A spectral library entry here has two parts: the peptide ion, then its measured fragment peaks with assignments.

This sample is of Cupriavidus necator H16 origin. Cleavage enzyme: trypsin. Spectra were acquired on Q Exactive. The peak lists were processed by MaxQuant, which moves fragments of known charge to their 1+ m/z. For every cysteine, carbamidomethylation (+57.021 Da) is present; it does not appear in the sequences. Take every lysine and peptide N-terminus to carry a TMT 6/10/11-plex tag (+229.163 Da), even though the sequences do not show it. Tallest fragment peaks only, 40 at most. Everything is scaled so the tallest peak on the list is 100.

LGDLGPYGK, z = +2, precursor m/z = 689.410
110.07,12.71%
120.08,7.39%
136.08,10.58% (immonium Y)
143.12,4.04%
155.13,3.85%
159.09,4.03%
167.09,3.57%
173.15,11.88%
175.12,10.19%
186.15,8.72%
230.17,100.00% (intact tag)
301.25,8.97%
315.26,14.50% (a1)
322.19,3.30%
329.24,20.46%
343.26,17.10% (b1)
376.28,24.66% (y1)
400.28,5.57% (b2)
433.30,15.60% (y2)
443.32,3.27%
460.28,6.63%
461.28,8.84%
515.30,62.89% (b3)
628.39,10.33% (b4)
685.41,13.16% (b5)
693.42,18.27% (y4)
750.44,23.71% (y5)
863.52,26.46% (y6)
917.53,4.28% (a7)
945.53,4.47% (b7)
1020.55,3.47%
1035.57,14.79% (y8)
1058.63,3.66%
1145.66,3.14%
1148.65,6.98%
1205.69,5.72%
1220.69,4.10%
1222.70,64.36%
1360.84,3.88%
1911.02,3.15%
Confidence in the match: 99%

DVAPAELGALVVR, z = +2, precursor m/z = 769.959
120.08,4.10%
158.09,2.65% (y1-NH3)
169.10,2.14% (AP internal)
173.15,2.83%
175.12,18.02% (y1)
186.15,2.32%
230.17,15.11% (intact tag)
242.15,2.04% (LGA internal)
257.16,3.25% (y2-NH3)
273.21,5.22%
274.19,2.13% (y2)
298.14,5.75% (PAE internal)
345.20,28.42% (b1)
376.28,4.46%
416.27,10.39% (a2)
444.27,17.04% (b2)
487.31,3.81% (a3)
515.31,19.04% (b3)
539.28,2.42% (PAELGA internal)
612.36,2.05% (b4)
614.40,2.57% (y6)
683.40,3.41% (b5)
719.47,3.28%
727.49,7.97% (y7)
788.42,2.19%
812.44,14.18% (b6)
925.52,6.88% (b7)
927.57,2.14% (y9)
982.54,15.52% (b8)
988.50,3.01%
1024.62,24.21% (y10)
1053.58,8.93% (b9)
1095.65,12.55% (y11)
1166.66,3.74% (b10)
1194.72,12.67% (y12)
1309.75,3.84%
1366.77,1.97%
1383.80,32.01%
1520.91,2.54%
1538.92,100.00% (precursor)
Confidence in the match: 99%

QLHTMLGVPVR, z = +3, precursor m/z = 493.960
110.07,50.75% (immonium H)
112.09,7.93% (immonium R-NH3)
120.08,24.12%
136.08,10.75%
158.09,10.77% (y1-NH3)
175.12,36.34% (y1)
230.17,54.50% (intact tag)
262.15,16.56%
343.26,9.92%
354.22,14.43% (y3-NH3)
358.23,22.91% (b1)
371.24,10.89% (y3)
376.28,35.39%
471.32,34.80% (b2)
527.33,23.87% (y5)
549.26,8.02%
580.38,39.97% (a3)
608.38,29.11% (b3)
640.42,16.34% (y6)
645.45,19.16%
663.42,12.86%
665.40,8.99%
667.44,12.34%
691.41,22.32% (b4-H2O)
709.42,25.81% (b4)
719.36,17.09%
746.46,11.76%
764.45,8.58%
782.46,14.37%
814.45,12.34%
829.52,8.59%
831.53,7.85%
832.53,20.46%
836.44,15.52%
872.50,10.08% (y8)
986.65,100.00%
1324.78,17.25%
1326.77,16.05%
1478.90,12.35%
1480.89,20.63%
Confidence in the match: 99%

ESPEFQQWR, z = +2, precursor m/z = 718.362
101.07,9.77% (immonium Q)
110.07,11.10%
112.09,8.18% (immonium R-NH3)
120.08,35.67% (immonium F)
136.08,7.12%
158.09,12.39% (y1-NH3)
159.09,16.90% (immonium W)
173.15,13.70%
175.12,39.77% (y1)
183.09,13.46%
186.15,9.29%
230.17,100.00% (intact tag)
279.14,9.22%
294.15,9.73%
315.26,7.60%
317.20,6.69%
329.24,7.21%
331.22,16.23% (a1)
343.26,13.74%
344.17,7.39% (y2-NH3)
344.21,8.67%
359.21,17.36% (b1)
376.28,16.58%
388.24,10.50%
446.25,15.57% (b2)
487.31,17.18%
606.28,6.33%
672.34,22.89% (b4)
764.39,7.79% (y5)
819.41,8.97% (b5)
947.47,8.29% (b6)
990.48,14.51% (y7)
1075.53,8.14% (b7)
1077.51,13.07% (y8)
1277.59,30.25%
1280.61,16.13%
1281.59,15.22%
1433.76,24.64%
1435.71,93.87% (precursor)
1724.79,7.59%
Confidence in the match: 99%

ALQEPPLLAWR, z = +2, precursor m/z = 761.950
101.07,11.46% (immonium Q)
110.07,16.21%
112.09,7.68% (immonium R-NH3)
120.08,23.60%
136.08,11.72%
143.12,6.83%
145.06,8.03%
158.09,7.29% (y1-NH3)
159.09,12.65% (immonium W)
168.08,13.41%
169.13,10.08%
173.15,11.24%
175.12,37.34% (y1)
183.15,6.00%
186.15,8.67%
197.13,7.00%
230.17,84.70% (intact tag)
273.21,15.21% (a1)
278.15,12.89%
301.21,26.15% (b1)
306.15,13.85%
376.28,40.10%
414.29,13.58% (b2)
419.23,8.18%
433.30,6.85%
447.32,6.98%
542.35,13.72% (b3)
576.36,10.31%
643.40,8.60% (a4)
671.39,32.33% (b4)
768.45,8.95% (b5)
772.48,15.75%
844.51,6.66%
852.51,51.78% (y7)
887.47,11.13%
1109.62,6.24% (y9)
1222.70,8.63% (y10)
1293.73,6.84%
1368.78,40.60%
1522.90,100.00% (precursor)
Confidence in the match: 99%